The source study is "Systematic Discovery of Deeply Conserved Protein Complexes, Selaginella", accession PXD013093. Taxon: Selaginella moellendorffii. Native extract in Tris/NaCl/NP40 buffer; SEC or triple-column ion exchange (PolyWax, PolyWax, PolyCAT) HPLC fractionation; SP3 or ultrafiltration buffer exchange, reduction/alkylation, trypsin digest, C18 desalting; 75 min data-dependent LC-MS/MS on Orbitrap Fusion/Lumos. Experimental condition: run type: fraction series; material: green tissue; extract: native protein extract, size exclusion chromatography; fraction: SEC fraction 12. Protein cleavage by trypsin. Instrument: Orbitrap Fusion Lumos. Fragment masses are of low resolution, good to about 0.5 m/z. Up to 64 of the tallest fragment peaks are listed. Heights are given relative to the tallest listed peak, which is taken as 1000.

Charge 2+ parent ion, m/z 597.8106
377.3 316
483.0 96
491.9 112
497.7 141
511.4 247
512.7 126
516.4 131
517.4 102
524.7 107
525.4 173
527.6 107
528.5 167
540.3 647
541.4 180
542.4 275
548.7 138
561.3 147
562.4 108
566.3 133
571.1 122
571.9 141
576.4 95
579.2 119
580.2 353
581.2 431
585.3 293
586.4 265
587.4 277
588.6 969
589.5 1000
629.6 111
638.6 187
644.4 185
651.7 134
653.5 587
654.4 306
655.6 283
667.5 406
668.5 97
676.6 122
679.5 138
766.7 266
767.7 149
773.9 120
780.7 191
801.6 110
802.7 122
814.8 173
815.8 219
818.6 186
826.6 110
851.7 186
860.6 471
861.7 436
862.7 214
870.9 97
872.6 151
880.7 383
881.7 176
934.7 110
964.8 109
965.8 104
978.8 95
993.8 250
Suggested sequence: SNLNLLYSDR (near certain, 99%)
PTMs: none
Calculated monoisotopic mass: 1193.6041 Da
Error: +2.2 ppm
Matched intensity: 37%
Cleavages seen: 6 of 9
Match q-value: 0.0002
Matched peaks:
| m/z | ion |
|---|---|
| 377.3 | y3 |
| 540.3 | y4 |
| 653.5 | y5 |
| 766.7 | y6 |
| 880.7 | y7 |
| 993.8 | y8 |
| 497.7 | y8++ |
| 542.4 | b5 |
| 818.6 | b7 |
| 525.4 | b5-NH3 |
| 638.6 | b6-NH3 |
| 801.6 | b7-NH3 |
| 588.6 | precursor-H2O++ |
| 541.4 | y4 13C |
| 654.4 | y5 13C |
| 767.7 | y6 13C |
| 881.7 | y7 13C |